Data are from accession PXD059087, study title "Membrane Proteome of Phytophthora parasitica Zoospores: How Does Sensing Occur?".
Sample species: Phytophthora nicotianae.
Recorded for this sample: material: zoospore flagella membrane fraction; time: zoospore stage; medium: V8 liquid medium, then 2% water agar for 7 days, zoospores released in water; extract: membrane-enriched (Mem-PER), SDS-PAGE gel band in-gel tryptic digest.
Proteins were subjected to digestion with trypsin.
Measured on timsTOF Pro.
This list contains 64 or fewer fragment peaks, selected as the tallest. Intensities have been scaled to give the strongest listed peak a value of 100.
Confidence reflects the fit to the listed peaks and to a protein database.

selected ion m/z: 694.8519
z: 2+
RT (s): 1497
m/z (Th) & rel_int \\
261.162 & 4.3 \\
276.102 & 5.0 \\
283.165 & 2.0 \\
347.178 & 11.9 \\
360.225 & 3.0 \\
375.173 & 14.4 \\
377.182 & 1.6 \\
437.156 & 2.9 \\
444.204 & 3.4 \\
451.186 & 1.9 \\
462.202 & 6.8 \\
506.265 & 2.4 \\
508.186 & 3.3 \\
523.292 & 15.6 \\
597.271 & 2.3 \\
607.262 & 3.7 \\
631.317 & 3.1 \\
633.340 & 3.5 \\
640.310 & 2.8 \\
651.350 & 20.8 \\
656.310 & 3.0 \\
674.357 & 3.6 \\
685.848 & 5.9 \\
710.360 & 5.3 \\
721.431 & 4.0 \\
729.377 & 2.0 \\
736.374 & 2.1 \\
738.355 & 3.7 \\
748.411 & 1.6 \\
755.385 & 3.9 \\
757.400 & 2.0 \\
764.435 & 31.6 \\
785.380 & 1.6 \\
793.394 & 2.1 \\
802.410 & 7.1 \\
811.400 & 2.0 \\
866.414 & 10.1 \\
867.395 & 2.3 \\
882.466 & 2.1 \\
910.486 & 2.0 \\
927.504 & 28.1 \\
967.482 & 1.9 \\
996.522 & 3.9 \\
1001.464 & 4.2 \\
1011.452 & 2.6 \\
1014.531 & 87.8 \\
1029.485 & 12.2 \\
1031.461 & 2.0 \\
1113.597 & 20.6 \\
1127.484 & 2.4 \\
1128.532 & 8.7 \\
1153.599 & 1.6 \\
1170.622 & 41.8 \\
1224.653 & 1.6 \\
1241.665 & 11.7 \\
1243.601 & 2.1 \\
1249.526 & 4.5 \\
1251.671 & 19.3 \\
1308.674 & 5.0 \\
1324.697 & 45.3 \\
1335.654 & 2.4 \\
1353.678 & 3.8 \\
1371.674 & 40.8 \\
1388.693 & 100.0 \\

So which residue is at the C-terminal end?
That is lysine (K).

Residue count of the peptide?
12 residues long.

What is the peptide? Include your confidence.
M[Oxidation]AGVSYLQYVNK
Chance of being right: 0.99
Other contenders: none in contention

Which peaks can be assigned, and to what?
261.162 y2, 360.225 y3, 523.292 y4, 651.350 y5, 764.435 y6, 927.504 y7, 1014.531 y8, 1113.597 y9, 1170.622 y10, 1241.665 y11, 276.102 b3, 375.173 b4, 462.202 b5, 738.355 b7, 866.414 b8, 1029.485 b9, 1128.532 b10, 506.265 y4-NH3, 910.486 y7-NH3, 996.522 y8-H2O, 1153.599 y10-NH3, 1224.653 y11-NH3, 607.262 b6-H2O, 674.357 b7-CH4SO, 802.410 b8-CH4SO, 1011.452 b9-H2O, 347.178 a4, 710.360 a7, 685.848 precursor-H2O²⁺, 1388.693 precursor, 377.182 internal YVN